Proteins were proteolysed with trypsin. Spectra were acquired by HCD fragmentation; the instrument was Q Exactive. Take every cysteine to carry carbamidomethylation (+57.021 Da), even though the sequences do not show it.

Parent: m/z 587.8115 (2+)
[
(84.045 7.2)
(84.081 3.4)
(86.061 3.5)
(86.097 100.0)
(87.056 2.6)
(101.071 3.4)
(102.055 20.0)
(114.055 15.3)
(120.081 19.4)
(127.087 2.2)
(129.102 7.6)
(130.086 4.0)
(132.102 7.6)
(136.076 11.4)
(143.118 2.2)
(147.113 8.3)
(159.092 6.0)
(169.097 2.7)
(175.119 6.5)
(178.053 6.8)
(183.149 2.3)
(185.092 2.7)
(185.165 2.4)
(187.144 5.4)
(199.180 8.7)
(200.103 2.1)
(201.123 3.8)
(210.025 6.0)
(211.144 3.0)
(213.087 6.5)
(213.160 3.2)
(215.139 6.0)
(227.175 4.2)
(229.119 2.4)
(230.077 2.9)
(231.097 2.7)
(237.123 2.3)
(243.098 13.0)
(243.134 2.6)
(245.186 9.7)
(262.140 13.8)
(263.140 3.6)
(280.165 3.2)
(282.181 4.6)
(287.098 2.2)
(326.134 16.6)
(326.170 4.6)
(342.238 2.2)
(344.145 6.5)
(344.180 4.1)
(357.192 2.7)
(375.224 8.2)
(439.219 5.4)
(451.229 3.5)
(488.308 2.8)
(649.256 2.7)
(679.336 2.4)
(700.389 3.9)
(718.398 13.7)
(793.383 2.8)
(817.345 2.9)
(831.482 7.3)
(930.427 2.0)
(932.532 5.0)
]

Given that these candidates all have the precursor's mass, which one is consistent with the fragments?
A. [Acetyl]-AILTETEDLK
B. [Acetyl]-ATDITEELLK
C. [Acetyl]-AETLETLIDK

C, [Acetyl]-AETLETLIDK. Matched b and y ions: 3 for A, 2 for B and 10 for C.

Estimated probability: 99%
Fragment ions: 84.045 immonium E-H2O | 84.081 immonium K-NH3 | 86.061 a1 | 86.097 immonium L/I | 102.055 immonium E | 114.055 b1 | 129.102 y1-H2O | 130.086 y1-NH3 | 147.113 y1 | 187.144 internal TL-CO | 199.180 internal LI-CO | 201.123 internal ID-CO | 213.087 internal ET-H2O | 215.139 internal TL | 227.175 internal LI | 229.119 internal ID | 231.097 internal ET | 243.098 b2 | 243.134 internal LE | 262.140 y2 | 326.134 b3-H2O | 326.170 internal ETL-H2O | 344.145 b3 | 344.180 internal ETL | 375.224 y3 | 439.219 b4-H2O | 488.308 y4 | 700.389 y6-H2O | 718.398 y6 | 831.482 y7 | 932.532 y8